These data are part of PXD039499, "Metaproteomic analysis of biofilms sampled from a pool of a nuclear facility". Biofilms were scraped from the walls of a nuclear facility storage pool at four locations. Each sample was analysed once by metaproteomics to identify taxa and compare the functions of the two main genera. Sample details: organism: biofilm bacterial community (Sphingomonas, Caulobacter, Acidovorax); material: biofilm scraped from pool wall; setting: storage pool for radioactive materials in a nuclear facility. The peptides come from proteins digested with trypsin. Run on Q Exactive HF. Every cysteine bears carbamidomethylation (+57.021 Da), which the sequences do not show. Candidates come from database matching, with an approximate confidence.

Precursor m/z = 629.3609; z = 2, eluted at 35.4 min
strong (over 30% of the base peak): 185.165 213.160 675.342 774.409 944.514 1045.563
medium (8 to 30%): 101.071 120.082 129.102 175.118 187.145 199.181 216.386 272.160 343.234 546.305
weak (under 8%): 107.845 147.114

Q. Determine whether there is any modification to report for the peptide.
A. Negative.

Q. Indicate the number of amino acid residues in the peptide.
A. 12 amino acid residues.

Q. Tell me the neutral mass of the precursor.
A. It comes to 1256.707 Da, via (m/z − 1.00728) × 2.

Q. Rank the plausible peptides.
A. IVTGLVENGVTR
Estimated confidence: 99%
Other candidates: none

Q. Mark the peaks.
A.
175.12  y1
546.31  y5
675.34  y6
774.41  y7
944.51  y9
1045.56  y10
213.16  b2
185.17  a2
272.16  internal TGL